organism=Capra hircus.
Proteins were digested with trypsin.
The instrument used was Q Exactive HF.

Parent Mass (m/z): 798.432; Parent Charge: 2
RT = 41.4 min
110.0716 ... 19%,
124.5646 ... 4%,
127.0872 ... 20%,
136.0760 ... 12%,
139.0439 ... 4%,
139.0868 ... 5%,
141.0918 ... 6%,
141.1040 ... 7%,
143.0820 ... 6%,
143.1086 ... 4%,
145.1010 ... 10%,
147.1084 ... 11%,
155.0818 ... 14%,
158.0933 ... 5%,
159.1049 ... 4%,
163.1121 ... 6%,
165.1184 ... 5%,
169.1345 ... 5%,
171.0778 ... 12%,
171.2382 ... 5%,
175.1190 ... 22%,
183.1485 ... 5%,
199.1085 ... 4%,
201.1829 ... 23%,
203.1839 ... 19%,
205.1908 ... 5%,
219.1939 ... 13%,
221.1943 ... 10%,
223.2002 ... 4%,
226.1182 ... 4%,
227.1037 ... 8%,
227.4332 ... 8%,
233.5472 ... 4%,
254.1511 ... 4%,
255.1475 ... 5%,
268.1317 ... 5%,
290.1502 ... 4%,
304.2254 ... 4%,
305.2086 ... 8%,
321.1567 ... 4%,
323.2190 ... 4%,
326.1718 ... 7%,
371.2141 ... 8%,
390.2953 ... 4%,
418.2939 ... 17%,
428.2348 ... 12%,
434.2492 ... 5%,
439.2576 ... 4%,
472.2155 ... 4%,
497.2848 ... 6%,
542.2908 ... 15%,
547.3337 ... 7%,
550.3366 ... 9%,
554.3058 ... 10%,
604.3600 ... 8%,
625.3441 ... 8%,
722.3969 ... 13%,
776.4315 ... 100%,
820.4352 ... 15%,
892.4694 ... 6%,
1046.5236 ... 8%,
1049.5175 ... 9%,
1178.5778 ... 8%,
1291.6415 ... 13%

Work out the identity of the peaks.
- 175.1190: y1 +R
- 550.3366: y4 +VLY
- 776.4315: y6 +PE
- 1049.5175: y9 +GTD
- 1178.5778: y10 +E
- 418.2939: b1 +(+304.21)-L
- 547.3337: b2 +E
- 604.3600: b3 +G
- 820.4352: b5 +TD
- 1046.5236: b7 +PE
- 158.0933: y1-NH3
- 321.1567: y2-NH3
- 390.2953: a1
- 326.1718: int PEV
- 439.2576: int PEVL
- 136.0760: imm(Y)

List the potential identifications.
{"(+304.21)-LEGTDPEVLYR": "99%"}

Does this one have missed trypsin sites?
No missed sites.

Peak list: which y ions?
y1, y4, y6, y9 and y10.

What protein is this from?
E3 ubiquitin-protein ligase HECTD3 (HECTD3, A0A452G2Z7), residues 396 to 406 (not unique: other genes encoding it, 2).

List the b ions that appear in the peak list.
b1, b2, b3, b5 and b7.